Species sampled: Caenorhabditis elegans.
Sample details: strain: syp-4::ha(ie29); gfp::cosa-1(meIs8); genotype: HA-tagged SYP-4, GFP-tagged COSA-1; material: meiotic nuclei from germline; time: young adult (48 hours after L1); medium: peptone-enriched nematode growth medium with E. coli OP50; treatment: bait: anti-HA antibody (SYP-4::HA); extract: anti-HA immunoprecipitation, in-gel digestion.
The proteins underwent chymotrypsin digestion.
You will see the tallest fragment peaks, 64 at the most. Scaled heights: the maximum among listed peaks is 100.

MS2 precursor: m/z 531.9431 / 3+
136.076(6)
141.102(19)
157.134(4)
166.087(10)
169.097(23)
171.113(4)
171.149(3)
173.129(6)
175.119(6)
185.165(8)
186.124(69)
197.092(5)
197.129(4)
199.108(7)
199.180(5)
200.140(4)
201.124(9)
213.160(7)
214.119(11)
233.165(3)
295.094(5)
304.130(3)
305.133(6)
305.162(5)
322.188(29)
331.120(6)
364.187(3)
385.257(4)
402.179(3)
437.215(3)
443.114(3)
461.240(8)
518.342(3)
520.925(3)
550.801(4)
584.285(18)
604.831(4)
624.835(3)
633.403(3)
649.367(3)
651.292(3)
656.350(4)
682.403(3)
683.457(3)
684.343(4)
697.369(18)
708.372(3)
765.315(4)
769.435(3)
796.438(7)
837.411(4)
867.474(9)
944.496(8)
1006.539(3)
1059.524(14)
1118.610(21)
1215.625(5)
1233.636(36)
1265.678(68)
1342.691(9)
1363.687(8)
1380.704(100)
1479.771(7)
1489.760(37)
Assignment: NVDGGQRAVIFDRF (99%)
Formula: C70H108N22O21
Theoretical neutral mass: 1592.8059 Da
Precursor mass error: +1.0 ppm
Intensity explained: 55%
Bond coverage: 11 of 13
Protein: Mitochondrial prohibitin complex protein 1 (phb-1, Q9BKU4)
Precursor neutral mass: 1592.807 Da
Order not fixed by the main ion series: G5-R7
Peak assignments:
* 1380.704 = y12
* 186.124 = a2
* 1265.678 = y11
* 322.188 = y2
* 697.369 = y5
* 584.285 = y4
* 214.119 = b2
* 166.087 = y1
* 867.474 = y7
* 185.165 = int. VI-CO
* 1363.687 = y12-NH3
* 213.160 = int. VI
* 796.438 = y6
* 1479.771 = y13
* 305.162 = y2-NH3
* 197.092 = b2-NH3
* 604.831 = y10++
* 171.113 = int. AV
* 624.835 = y11-NH3++
* 437.215 = y3